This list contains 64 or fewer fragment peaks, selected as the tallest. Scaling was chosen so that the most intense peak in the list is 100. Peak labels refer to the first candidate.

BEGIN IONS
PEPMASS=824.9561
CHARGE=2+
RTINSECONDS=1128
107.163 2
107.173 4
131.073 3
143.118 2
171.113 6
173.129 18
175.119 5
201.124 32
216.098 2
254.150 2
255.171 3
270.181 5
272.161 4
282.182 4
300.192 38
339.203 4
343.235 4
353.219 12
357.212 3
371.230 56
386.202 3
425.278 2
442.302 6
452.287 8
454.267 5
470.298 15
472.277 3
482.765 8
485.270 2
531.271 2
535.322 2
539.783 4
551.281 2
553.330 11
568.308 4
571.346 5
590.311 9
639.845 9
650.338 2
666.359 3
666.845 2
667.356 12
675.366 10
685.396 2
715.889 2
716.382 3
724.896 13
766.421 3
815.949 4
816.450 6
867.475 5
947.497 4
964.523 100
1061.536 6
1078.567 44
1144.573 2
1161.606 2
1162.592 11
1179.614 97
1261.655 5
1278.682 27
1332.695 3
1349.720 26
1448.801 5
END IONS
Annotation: y1 +R 175.12; y5 667.36; y6 +V 766.42; y7 +T 867.48; y8 +P 964.52; y8^2 482.77; y9 +N 1078.57; y9^2 539.78; y10 +T 1179.61; y10^2 590.31; y11 +V 1278.68; y11^2 639.85; y12 +A 1349.72; y12^2 675.37; y13 +V 1448.80; y13^2 724.90; b2 +SI 201.12; b3 +V 300.19; b4 +A 371.23; b5 +V 470.30; b6 +T 571.35; b7 +N 685.40; y8-17 947.50; y9-17 1061.54; y9-17^2 531.27; y10-18 1161.61; y10-17 1162.59; y11-17 1261.66; y12-17 1332.70; y12-18^2 666.36; y12-17^2 666.85; y13-18^2 715.89; y13-17^2 716.38; b3-18 282.18; b4-18 353.22; b5-18 452.29; b6-18 553.33; a2 173.13; a4 343.24; a5 442.30; p-18^2 815.95; p-17^2 816.45; int. VA-28 143.12; int. VA 171.11; int. TN 216.10; int. AVT-18 254.15; int. VAV 270.18; int. AVT 272.16; int. AVTN 386.20
Matches: {"SIVAVTNPTVNSYKR": "99%"}
Calculated monoisotopic mass: 1647.8944 Da
Mass error: +2.0 ppm
Share of listed intensity explained: 94%
Bond coverage: 10 of 14
Taxon: Methanococcus maripaludis
Residues the ladder does not order: S1-I2, N11-K14

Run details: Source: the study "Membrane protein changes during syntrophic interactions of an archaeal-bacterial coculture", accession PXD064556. Species in the dataset: Nitratidesulfovibrio vulgaris str. Hildenborough and Methanococcus maripaludis S2. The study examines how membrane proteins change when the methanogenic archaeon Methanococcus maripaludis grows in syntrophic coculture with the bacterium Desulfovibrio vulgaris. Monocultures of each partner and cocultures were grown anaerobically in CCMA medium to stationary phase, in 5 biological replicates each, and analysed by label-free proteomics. Proteins were cut into peptides with trypsin. The peptide ions were fragmented by HCD; the mass spectrometer was Orbitrap Exploris 480.